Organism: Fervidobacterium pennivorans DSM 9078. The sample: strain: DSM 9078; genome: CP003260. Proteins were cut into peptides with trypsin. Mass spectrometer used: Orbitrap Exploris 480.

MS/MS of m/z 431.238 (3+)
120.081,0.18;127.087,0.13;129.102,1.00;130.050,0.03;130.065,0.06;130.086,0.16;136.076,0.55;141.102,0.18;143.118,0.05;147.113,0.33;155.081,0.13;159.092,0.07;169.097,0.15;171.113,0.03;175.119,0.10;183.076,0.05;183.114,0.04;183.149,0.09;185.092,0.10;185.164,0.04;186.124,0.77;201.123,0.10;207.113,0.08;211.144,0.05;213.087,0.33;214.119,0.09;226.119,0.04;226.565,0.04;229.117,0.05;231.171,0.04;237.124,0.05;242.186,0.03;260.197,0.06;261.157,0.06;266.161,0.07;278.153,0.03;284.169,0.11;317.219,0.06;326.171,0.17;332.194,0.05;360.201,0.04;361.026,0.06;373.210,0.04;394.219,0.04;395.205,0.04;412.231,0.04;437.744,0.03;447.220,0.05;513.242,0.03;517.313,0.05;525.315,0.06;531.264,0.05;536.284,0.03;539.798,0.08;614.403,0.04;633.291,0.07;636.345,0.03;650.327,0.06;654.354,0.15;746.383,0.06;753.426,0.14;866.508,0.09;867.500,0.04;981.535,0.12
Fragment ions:
y1 +K 147.11
y2 +H 284.17
y3 +Q 412.23
y4 +I 525.32
y5 +E 654.35
y6 +V 753.43
y7 +L 866.51
y8 +D 981.54
y9(2+) +P 539.80
y9(3+) 360.20
b2 +NV 214.12
y1-18 129.10
y1-17 130.09
y2-18 266.16
y3-18 394.22
y3-17 395.21
y5-18 636.35
a2 186.12
int PDL 326.17
Hits:
- NVPDLVEIQHK (very high, 99%)
Modified residues: none | Chemical formula: C57H94N16O18 | Bonds covered: 9 of 10 | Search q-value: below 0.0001 | Protein: DNA-directed RNA polymerase subunit beta (rpoB, H9UF09) | Protein positions: 22-32 | Measured neutral mass: 1290.692 Da | Order not shown by the fragments: N1-V2